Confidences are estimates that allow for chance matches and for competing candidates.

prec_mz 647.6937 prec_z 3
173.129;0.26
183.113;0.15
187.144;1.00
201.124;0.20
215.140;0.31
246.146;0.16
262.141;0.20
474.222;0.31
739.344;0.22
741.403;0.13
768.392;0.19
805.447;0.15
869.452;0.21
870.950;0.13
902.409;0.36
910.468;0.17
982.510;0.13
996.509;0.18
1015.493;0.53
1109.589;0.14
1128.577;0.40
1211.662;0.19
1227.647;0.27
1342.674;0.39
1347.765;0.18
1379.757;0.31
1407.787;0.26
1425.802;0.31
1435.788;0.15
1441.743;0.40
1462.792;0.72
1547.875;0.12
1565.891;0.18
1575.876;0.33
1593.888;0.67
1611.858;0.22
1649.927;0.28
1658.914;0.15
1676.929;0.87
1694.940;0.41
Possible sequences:
1. [Carbamidomethyl]-KPAGPSVSELIVQAVSSSK	speculative, 30%
Peak identities: 805.447 y(8), 910.468 b(9), 1658.914 y(17)

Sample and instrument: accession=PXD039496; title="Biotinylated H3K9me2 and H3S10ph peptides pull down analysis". Sample source (organism): Mus musculus. Proteolysis was carried out with trypsin. Data were collected on Orbitrap Fusion Lumos. Processing: isotope clusters collapsed and converted to charge 1; other peaks left as measured.